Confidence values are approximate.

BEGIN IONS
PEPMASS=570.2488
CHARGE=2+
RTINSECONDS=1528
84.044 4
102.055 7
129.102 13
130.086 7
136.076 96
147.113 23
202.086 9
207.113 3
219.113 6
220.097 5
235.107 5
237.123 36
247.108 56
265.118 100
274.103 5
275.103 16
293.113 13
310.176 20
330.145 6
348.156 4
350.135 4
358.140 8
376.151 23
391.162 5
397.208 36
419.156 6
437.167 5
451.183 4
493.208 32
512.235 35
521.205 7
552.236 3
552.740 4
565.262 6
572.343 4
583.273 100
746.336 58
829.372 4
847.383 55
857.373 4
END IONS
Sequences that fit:
1. EYTYADSYK	very high
Bonds covered: 7 of 8
Neutral mass: 1138.483 Da
Specificity: one end was not made by the enzyme
Identified fragments: y1+ 147.113, y2+ 310.176, y3+ 397.208, y4+ 512.235, y5+ 583.273, y6+ 746.336, y7+ 847.383, b2+ 293.113, y1-H2O+ 129.102, y1-NH3+ 130.086, y5-H2O+ 565.262, y7-H2O+ 829.372, b2-H2O+ 275.103, b3-H2O+ 376.151, a1+ 102.055, a2+ 265.118, internal YA-CO 207.113, internal YA 235.107, internal ADS 274.103, internal YAD 350.135, internal YADS 437.167, internal TYAD 451.183, Imm-E-H2O 84.044, Imm-Y 136.076

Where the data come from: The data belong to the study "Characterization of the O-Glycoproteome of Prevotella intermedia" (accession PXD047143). The sample material stems from Prevotella intermedia ATCC 25611 = DSM 20706. Cells lysed and fractionated; SDS-PAGE into 12 gel segments, in-gel trypsin digestion; Dionex UHPLC with Orbitrap Fusion Lumos, FAIMS, HCD/CID/ETD/EThcD. Proteins were subjected to digestion with trypsin. The spectra were recorded on Orbitrap Fusion Lumos.